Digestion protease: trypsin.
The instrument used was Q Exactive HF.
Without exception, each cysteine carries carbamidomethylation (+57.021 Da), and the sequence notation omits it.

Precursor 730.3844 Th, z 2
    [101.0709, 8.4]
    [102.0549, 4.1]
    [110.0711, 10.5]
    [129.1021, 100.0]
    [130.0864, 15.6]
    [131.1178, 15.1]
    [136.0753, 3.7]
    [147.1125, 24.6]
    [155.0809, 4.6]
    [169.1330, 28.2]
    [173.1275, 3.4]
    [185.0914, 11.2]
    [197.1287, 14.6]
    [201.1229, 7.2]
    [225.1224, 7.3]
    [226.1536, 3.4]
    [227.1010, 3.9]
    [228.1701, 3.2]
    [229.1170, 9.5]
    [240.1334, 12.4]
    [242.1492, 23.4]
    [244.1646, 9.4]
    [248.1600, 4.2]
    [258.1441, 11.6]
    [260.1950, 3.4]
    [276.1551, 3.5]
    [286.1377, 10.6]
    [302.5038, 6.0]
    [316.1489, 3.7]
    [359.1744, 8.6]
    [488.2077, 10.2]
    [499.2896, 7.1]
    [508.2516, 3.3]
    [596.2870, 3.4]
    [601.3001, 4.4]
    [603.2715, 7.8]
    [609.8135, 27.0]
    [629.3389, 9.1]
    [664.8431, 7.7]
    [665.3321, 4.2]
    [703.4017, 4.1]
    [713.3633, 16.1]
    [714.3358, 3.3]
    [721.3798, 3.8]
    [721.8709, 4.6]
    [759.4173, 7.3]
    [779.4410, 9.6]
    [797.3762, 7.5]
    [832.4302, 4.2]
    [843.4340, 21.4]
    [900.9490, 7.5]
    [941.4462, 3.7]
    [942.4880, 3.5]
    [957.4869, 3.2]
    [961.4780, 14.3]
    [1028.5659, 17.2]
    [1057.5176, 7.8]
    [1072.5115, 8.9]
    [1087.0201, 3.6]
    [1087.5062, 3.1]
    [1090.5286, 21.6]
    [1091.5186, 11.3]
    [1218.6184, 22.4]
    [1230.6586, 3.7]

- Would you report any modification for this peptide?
  No.

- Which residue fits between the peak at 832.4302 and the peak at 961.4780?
  The step is 129.0478; glutamate (E) has residue mass 129.0426 and matches it.

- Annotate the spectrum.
  147.1125 y1 +K, 260.1950 y2 +I, 703.4017 y6, 832.4302 y7 +E, 961.4780 y8 +E, 1090.5286 y9 +E, 1218.6184 y10 +K, 609.8135 y10^2, 242.1492 b2 +LQ, 499.2896 b4 +KE, 957.4869 b8, 129.1021 y1-18, 130.0864 y1-17, 1072.5115 y9-18, 601.3001 y10-17^2, 664.8431 y11-18^2, 665.3321 y11-17^2, 225.1224 b2-17, 721.3798 precursor-18^2, 721.8709 precursor-17^2, 101.0709 immonium Q, 102.0549 immonium E

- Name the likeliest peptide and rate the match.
  * LQKEEESLENIK [99%]

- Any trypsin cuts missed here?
  n = 1; after K3.

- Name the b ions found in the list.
  b2, b4 and b8.

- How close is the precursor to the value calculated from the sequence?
  m/z calculated: 730.3856. Resulting error: -1.6 ppm.

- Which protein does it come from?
  RNA helicase (100113886, A0A7M7H5A1), residues 306 to 317.